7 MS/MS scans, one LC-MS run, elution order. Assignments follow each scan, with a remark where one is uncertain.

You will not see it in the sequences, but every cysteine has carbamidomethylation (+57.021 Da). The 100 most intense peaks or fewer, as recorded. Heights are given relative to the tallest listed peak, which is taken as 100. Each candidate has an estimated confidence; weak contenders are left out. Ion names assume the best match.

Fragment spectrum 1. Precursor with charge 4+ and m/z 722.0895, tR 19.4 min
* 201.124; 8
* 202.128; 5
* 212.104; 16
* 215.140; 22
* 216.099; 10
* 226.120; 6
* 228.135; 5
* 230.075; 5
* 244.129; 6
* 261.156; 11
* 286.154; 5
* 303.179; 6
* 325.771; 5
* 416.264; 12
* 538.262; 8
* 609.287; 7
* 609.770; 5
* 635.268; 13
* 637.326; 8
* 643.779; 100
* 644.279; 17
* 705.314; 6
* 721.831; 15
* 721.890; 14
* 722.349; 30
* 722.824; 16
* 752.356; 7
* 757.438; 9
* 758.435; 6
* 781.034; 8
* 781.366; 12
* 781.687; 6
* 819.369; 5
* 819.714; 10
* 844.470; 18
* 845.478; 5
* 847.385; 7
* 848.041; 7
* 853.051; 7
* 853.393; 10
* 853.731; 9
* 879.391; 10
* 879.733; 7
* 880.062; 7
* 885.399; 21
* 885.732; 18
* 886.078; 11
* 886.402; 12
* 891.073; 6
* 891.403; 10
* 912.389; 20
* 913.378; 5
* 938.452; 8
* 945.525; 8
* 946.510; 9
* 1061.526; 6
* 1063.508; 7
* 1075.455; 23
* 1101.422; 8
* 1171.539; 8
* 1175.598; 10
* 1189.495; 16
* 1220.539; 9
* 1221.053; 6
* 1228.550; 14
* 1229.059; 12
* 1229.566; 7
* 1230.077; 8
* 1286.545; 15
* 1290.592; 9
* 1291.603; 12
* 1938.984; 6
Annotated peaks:
- 215.140: b2
- 216.099: internal-GAS
- 286.154: y2-NH3
- 303.179: y2
- 416.264: y3
- 757.438: y6
- 758.435: y6 isotope
- 819.369: y22+++
- 844.470: y7
- 845.478: y7 isotope
- 847.385: b16-NH3++
- 853.051: y23+++
- 853.393: y23+++ isotope
- 853.731: y23+++ 2nd isotope
- 891.073: y24+++
- 891.403: y24+++ isotope
- 938.452: y16++
- 945.525: y8
- 1171.539: y21++
- 1228.550: y22++
- 1229.059: y22++ isotope
- 1229.566: y22++ 2nd isotope
- 1230.077: y22++ 3rd isotope
- 1290.592: y11
- 1291.603: y11 isotope
Peptide call: TINTNGASNHN(deam)INDKDDDTSNNLIQR
Confidence: doubtful
Runners-up: TINTNGASNHNIN(deam)DKDDDTSNNLIQR - doubtful; TINTN(deam)GASNHNINDKDDDTSNNLIQR - doubtful; TINTNGASN(deam)HNINDKDDDTSNNLIQR - doubtful

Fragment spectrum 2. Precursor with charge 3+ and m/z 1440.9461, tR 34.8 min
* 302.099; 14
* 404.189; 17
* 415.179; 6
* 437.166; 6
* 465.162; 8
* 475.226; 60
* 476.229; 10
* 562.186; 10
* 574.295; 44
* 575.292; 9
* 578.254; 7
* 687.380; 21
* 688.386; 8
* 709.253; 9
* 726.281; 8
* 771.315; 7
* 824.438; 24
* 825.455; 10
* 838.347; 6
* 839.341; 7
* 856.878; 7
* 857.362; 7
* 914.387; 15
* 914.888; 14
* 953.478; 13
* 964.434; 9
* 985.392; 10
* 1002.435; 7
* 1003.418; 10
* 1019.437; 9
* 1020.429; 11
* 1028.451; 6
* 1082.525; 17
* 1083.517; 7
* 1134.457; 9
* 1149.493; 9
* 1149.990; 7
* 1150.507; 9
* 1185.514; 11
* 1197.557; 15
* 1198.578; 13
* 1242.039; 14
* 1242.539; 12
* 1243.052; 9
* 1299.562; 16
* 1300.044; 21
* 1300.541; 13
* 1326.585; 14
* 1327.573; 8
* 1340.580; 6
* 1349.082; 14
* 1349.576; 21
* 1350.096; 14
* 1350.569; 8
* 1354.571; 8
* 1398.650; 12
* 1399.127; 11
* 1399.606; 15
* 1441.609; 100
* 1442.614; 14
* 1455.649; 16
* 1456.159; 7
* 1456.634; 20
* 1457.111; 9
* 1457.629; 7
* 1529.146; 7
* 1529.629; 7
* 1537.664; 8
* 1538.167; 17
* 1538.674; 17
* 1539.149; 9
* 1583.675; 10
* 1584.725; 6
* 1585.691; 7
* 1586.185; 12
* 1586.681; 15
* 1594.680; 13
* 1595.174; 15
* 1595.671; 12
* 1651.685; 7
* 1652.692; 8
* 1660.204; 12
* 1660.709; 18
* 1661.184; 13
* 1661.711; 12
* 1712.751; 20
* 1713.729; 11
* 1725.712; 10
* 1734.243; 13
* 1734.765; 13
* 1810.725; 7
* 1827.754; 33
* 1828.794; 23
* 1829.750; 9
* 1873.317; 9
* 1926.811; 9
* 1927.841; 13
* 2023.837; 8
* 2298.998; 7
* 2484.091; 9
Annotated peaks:
- 302.099: internal-N(deam)GE
- 404.189: y3
- 465.162: internal-N(deam)GEY
- 475.226: y4
- 476.229: y4 isotope
- 574.295: y5
- 578.254: b5
- 687.380: y6
- 688.386: y6 isotope
- 824.438: y7
- 856.878: y14++
- 914.387: y15++
- 914.888: y15++ isotope
- 953.478: y8
- 985.392: b8-NH3
- 1002.435: b8
- 1019.437: y17-NH3++
- 1082.525: y9
- 1149.493: y19++
- 1149.990: y19++ isotope
- 1197.557: y10
- 1242.039: y21++
- 1242.539: y21++ isotope
- 1299.562: y22++
- 1326.585: y11
- 1340.580: y23-NH3++
- 1349.082: y23++
- 1349.576: y23++ isotope
- 1455.649: y12
- 1529.146: y26-NH3++
- 1537.664: y26++
- 1538.167: y26++ isotope
- 1538.674: y26++ 2nd isotope
- 1583.675: y13
- 1585.691: y27-H2O++
- 1586.185: y27-H2O++ isotope
- 1586.681: y27-H2O++ 2nd isotope
- 1594.680: y27++
- 1595.174: y27++ isotope
- 1595.671: y27++ 2nd isotope
- 1651.685: y28-NH3++
- 1660.204: y28++
- 1660.709: y28++ isotope
- 1712.751: y14
- 1810.725: y15-NH3
- 1827.754: y15
- 1926.811: y16
- 1927.841: y32-H2O++
- 2023.837: b17
Peptide call: YLN(deam)GEYNFMNYDVVDNANEQVDEQEEDEEHLVANDR
Confidence: fairly confident

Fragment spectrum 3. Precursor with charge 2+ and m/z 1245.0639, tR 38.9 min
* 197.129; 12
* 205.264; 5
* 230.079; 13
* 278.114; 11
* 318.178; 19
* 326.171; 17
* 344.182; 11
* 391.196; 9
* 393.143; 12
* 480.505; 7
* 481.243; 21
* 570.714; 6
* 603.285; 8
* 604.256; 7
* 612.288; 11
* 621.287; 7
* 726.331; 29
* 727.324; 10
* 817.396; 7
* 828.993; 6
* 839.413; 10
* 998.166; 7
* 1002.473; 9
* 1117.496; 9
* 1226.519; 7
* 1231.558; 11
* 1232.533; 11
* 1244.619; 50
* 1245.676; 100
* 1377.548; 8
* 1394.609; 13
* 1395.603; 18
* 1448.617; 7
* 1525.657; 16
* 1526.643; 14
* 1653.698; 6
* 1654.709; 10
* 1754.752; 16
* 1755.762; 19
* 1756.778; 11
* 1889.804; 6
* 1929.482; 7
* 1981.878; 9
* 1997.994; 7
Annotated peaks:
- 197.129: b2-H2O
- 230.079: internal-ND
- 278.114: internal-YN
- 318.178: y3
- 326.171: b3-H2O
- 344.182: b3
- 391.196: internal-YNL
- 393.143: internal-YND
- 481.243: y4
- 603.285: b5-H2O
- 604.256: b5-NH3
- 612.288: y5
- 621.287: b5
- 726.331: y6
- 817.396: b7-H2O
- 839.413: y7
- 1002.473: y8
- 1117.496: y9
- 1231.558: y10
- 1394.609: y11
- 1395.603: y11 isotope
- 1525.657: y12
- 1653.698: y13
- 1654.709: y13 isotope
- 1754.752: y14
- 1755.762: y14 isotope
- 1756.778: y14 2nd isotope
- 1981.878: y16
Peptide call: ITEYNLTQMYNDYINMYGNK picked at isotope +1
Confidence: confident

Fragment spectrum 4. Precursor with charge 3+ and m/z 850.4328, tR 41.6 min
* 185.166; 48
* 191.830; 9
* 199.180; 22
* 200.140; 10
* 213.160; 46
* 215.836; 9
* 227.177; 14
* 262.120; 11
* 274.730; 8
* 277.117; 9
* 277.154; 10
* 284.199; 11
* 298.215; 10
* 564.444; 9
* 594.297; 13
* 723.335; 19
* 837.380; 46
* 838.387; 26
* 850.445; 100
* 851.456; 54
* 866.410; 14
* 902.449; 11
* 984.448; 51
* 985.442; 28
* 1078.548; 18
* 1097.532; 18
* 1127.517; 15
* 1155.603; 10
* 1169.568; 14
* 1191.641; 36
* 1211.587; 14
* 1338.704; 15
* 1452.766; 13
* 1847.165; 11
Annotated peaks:
- 185.166: a2
- 199.180: internal-LI-CO
- 213.160: b2
- 227.177: internal-LI
- 262.120: internal-FN
- 594.297: y5
- 723.335: y6
- 837.380: y7
- 838.387: y7 isotope
- 984.448: y8
- 1078.548: b10
- 1097.532: y9
- 1191.641: b11
- 1211.587: y10
- 1338.704: b12
- 1452.766: b13
Peptide call: VLISNLHN(deam)GELFNLFNECSSIK
Confidence: leaning
Runners-up: VLISN(deam)LHNGELFNLFNECSSIK - doubtful

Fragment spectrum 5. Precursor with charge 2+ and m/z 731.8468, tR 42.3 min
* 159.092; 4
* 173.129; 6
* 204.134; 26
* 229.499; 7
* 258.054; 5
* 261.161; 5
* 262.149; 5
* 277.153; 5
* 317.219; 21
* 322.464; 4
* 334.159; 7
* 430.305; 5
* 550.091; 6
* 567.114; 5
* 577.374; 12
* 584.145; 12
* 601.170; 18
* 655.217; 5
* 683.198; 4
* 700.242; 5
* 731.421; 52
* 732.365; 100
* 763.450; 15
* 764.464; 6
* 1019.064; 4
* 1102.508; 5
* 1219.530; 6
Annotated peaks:
- 159.092: imm. W
- 204.134: y2
- 258.054: b2
- 261.161: internal-FI
- 317.219: y3
- 334.159: internal-WF
- 430.305: y4
- 577.374: y5
- 584.145: b5-NH3
- 601.170: b5
- 683.198: b6-NH3
- 700.242: b6
- 763.450: y6
Peptide call: CN(-nh3)NNDVWFILGK
Confidence: tentative
Runners-up: CNN(-nh3)NDVWFILGK - doubtful; CNNN(-nh3)DVWFILGK - doubtful

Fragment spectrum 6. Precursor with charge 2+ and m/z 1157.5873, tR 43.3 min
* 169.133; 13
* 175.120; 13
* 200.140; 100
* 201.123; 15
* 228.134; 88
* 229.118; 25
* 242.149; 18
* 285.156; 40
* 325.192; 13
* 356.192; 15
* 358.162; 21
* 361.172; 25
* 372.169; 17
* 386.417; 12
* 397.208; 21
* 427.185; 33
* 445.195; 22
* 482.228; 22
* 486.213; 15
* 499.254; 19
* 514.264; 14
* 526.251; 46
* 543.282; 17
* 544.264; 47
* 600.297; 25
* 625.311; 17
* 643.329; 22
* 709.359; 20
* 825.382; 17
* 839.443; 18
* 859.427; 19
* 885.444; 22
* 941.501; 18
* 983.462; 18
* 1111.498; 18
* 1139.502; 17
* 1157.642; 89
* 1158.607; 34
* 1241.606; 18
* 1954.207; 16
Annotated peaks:
- 201.123: a2
- 229.118: b2
- 242.149: internal-AGI
- 285.156: internal-GIN
- 356.192: internal-AGIN
- 358.162: b3
- 361.172: y3
- 372.169: internal-QGW
- 427.185: b4-H2O
- 445.195: b4
- 486.213: internal-NQGW
- 526.251: b5-H2O
- 544.264: b5
- 625.311: b6-H2O
- 643.329: b6
- 859.427: y8
- 885.444: b8
- 1111.498: b10-NH3
- 1241.606: b11
Peptide call: VEESVVNQGWITLQEAGINLD
Confidence: fairly confident

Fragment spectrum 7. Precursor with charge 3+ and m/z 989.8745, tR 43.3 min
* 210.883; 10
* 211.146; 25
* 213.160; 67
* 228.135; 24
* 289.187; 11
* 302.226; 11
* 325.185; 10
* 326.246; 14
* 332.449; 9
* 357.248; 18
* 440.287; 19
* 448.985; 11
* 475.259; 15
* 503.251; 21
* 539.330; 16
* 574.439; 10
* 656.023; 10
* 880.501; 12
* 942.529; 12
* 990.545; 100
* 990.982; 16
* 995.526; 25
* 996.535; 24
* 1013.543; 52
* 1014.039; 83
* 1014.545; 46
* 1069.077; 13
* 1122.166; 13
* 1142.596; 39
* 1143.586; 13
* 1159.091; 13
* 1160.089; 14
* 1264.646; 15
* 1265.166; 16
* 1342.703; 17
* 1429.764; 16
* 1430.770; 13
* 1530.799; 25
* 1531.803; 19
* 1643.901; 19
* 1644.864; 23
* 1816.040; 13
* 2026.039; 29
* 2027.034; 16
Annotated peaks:
- 211.146: internal-PL
- 213.160: b2
- 228.135: internal-LN
- 289.187: y3
- 325.185: internal-LNP
- 326.246: b3
- 440.287: b4
- 503.251: internal-PLYE
- 539.330: y5
- 880.501: y8
- 942.529: b8
- 995.526: y9
- 996.535: y9 isotope
- 1013.543: y19++
- 1014.039: y19++ isotope
- 1014.545: y19++ 2nd isotope
- 1142.596: y10
- 1264.646: y23++
- 1342.703: y12
- 1429.764: y13
- 1430.770: y13 isotope
- 1530.799: y14
- 1531.803: y14 isotope
- 1643.901: y15
- 2026.039: y19
- 2027.034: y19 isotope
Peptide call: VLLNPLYEPN(deam)GIITSSLFDQNVHLAAK
Confidence: leaning
Runners-up: VLLNPLYEPNGIITSSLFDQNVHLAAK picked at isotope +1 - doubtful

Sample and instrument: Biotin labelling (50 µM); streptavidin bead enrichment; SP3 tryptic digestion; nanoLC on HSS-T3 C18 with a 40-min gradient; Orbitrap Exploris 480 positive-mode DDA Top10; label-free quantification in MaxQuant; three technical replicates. Experimental condition: organism: Plasmodium falciparum; strain: NF54; extract: streptavidin pull-down of biotinylated proteins; method: nanoLC-MS/MS Orbitrap Exploris 480 DDA positive mode. Protease for the digest: trypsin. Fragment ions were generated by HCD.